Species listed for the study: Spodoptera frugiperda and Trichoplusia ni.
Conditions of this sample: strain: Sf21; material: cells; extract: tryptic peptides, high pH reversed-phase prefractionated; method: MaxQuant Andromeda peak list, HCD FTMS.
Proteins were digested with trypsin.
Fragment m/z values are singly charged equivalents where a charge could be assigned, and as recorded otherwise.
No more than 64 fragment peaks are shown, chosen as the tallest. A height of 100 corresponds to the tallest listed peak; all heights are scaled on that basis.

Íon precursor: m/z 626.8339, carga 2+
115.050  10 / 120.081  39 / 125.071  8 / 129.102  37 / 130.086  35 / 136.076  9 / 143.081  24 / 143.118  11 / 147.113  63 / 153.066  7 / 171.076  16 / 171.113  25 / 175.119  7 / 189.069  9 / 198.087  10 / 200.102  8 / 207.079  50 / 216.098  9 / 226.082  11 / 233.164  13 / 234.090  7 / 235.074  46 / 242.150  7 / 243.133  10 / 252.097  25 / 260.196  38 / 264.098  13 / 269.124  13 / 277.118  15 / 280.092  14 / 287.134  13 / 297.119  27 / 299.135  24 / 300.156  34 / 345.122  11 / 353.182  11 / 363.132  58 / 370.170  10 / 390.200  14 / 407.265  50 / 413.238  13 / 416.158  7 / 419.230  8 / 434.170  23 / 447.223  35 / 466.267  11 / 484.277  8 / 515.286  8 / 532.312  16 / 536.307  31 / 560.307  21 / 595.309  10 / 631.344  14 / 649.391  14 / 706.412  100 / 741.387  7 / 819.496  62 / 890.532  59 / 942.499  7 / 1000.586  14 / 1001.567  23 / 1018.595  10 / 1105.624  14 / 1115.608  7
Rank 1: M[Oxidation]SQALGLEFIK (99%)
Modified residues: oxidation on M1 | Calculated mass: 1251.6533 Da | Precursor error: -0.1 ppm | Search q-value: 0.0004 | Neutral mass: 1251.653 Da | Peptide ends: one end was not made by the enzyme | Order taken from the database: none
Interpreted peaks: y1+ (147.113), y2+ (260.196), y3+ (407.265), y4+ (536.307), y5+ (649.391), y6+ (706.412), y7+ (819.496), y8+ (890.532), y9+ (1018.595), y10+ (1105.624), b2+ (235.074), b3+ (363.132), b4+ (434.170), y1-H2O+ (129.102), y1-NH3+ (130.086), y9-H2O+ (1000.586), y9-NH3+ (1001.567), b2-CH4SO+ (171.076), b3-CH4SO+ (299.135), b3-H2O+ (345.122), b4-CH4SO+ (370.170), b4-H2O+ (416.158), a2+ (207.079), int LG-CO (143.118), int LG (171.113), int SQ-H2O (198.087), int QA (200.102), int SQ (216.098), int ALG (242.150), int LE (243.133), int SQA-H2O (269.124), int EF (277.118), int SQA (287.134), int GLE (300.156), int LEF (390.200), int LGLE (413.238), int GLEF (447.223), immonium F (120.081)